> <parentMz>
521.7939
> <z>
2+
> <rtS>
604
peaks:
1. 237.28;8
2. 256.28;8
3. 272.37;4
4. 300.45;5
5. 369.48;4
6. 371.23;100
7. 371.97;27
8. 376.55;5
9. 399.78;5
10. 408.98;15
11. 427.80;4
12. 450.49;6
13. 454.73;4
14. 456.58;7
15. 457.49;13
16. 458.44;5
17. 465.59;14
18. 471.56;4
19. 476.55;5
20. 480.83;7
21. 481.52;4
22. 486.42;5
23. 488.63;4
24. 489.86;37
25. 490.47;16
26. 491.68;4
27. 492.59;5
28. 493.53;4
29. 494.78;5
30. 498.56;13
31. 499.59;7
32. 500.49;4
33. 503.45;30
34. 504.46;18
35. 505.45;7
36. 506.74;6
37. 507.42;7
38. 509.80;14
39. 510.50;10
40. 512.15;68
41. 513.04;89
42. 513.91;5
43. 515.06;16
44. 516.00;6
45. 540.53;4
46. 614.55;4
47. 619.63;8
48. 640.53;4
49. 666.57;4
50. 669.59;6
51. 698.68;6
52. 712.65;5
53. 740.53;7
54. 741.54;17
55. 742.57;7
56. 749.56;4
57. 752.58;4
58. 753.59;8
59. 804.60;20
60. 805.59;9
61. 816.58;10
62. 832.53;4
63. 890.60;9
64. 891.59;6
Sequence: ILM[+15.9949]EHIHK[+6.0201] [0.99]
PTMs: oxidation on M3 and a heavy SILAC label on K8 | Chemical formula: C40[13C]6H77N13O12S | Error: -0.4 ppm | Matched intensity: 26% | Backbone bonds with an ion: 7 of 7 | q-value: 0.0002 | Protein match: Large ribosomal subunit protein eL19 (RPL19, P84098) | Residues: 137-144 | Measured neutral mass: 1041.573 Da | Order not shown by the fragments: none
Annotation: 513.04 parent-H2O 2+, 503.45 b4, 408.98 y6 2+, 465.59 y7 2+, 816.58 y6, 890.60 b7, 753.59 b6, 891.59 b7 M+1, 669.59 y5, 272.37 y2-H2O, 640.53 b5, 540.53 y4

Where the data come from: This one is from Homo sapiens. Experimental condition: strain: HCT116; material: cells; treatment: anti-FLAG immunoprecipitation (iChIP of p16INK4A locus). Digestion: trypsin. Mass spectrometer LTQ Orbitrap Velos, fragmentation CID. MS2 resolution: low (0.5 m/z tolerance).